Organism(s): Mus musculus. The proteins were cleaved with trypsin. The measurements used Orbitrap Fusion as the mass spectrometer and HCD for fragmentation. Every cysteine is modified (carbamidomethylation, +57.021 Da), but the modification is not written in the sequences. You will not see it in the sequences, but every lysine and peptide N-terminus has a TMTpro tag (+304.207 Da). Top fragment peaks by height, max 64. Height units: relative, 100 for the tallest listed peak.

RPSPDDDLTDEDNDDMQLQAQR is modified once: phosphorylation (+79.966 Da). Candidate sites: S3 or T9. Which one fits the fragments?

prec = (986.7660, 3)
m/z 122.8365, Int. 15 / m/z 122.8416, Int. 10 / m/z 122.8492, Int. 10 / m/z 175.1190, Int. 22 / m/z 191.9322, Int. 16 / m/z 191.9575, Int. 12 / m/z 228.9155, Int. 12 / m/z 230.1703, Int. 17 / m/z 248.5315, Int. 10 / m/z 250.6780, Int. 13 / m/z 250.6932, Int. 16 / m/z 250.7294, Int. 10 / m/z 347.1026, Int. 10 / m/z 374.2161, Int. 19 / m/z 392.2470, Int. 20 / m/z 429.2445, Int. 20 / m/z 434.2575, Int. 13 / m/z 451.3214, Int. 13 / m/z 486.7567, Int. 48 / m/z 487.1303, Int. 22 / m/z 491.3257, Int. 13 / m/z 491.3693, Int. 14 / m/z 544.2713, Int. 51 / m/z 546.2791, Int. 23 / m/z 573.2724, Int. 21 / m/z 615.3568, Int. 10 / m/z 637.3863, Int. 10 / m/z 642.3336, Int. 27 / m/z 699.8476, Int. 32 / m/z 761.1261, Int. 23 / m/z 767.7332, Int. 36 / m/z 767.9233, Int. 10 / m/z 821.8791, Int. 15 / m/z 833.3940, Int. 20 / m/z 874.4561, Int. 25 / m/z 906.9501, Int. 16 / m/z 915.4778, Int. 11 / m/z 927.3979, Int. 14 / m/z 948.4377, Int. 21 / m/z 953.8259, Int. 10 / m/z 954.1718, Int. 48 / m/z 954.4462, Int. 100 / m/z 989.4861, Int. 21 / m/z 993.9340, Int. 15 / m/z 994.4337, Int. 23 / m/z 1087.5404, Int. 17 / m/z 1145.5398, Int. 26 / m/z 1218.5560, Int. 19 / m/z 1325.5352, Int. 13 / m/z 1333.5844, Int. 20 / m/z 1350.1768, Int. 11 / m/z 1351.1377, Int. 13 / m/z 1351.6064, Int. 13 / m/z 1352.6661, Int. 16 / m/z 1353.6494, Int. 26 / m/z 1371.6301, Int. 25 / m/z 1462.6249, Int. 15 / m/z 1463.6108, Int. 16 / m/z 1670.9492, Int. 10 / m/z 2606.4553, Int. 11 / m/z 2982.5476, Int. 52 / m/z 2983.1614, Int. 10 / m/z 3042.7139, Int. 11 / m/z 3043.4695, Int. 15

The observation of b5^2 at 429.2445, b6^2 at 486.7567 and b7^2 at 544.2713 is consistent with T9 and inconsistent with S3. The modification is on T9: RPSPDDDLT[+79.9663]DEDNDDMQLQAQR.

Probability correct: 98%
Interpreted peaks: 175.1190 [y1]; 374.2161 [y3]; 615.3568 [y5]; 874.4561 [y7]; 989.4861 [y8]; 1218.5560 [y10]; 1333.5844 [y11]; 1462.6249 [y12]; 429.2445 [b5^2]; 486.7567 [b6^2]; 1087.5404 [b7]; 544.2713 [b7^2]; 642.3336 [b9-98^2]; 699.8476 [b10-98^2]; 821.8791 [b12-98^2]; 993.9340 [b15-98^2]; 994.4337 [b15-98^2 iso1]